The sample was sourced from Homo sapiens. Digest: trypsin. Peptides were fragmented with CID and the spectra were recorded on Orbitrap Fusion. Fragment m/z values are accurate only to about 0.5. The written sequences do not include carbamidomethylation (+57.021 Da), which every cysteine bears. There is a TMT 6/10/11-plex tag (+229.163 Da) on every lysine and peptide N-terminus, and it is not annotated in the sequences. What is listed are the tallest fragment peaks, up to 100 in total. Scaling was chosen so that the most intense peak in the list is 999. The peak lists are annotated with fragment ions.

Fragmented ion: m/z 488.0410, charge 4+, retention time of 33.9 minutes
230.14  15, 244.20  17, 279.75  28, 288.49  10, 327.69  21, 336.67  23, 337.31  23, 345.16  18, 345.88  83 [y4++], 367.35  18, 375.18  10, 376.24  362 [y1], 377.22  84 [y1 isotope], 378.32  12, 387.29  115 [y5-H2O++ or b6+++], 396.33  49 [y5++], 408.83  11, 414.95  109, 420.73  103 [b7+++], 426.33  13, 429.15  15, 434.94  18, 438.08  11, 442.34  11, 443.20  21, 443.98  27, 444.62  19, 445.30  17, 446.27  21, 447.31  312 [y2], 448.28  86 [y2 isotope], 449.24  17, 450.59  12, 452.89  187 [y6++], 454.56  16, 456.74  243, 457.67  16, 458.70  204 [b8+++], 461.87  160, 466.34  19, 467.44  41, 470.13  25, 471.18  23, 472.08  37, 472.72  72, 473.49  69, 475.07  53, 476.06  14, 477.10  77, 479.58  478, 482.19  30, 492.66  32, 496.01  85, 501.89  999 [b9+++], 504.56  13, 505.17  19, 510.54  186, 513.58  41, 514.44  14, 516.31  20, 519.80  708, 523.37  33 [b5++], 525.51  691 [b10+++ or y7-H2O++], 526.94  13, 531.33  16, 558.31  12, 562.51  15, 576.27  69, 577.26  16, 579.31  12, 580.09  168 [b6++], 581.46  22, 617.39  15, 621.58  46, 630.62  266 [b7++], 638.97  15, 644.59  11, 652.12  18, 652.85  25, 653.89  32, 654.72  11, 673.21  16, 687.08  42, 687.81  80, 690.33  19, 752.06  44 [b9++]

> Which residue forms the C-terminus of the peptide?
Lysine (K)

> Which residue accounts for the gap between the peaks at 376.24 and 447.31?
Subtraction gives 71.07, which matches the residue mass of alanine (A) (71.04).

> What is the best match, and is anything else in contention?
HKGTYLTNEAK
Certainty: near certain, 98%

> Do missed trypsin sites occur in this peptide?
1 altogether: after K2.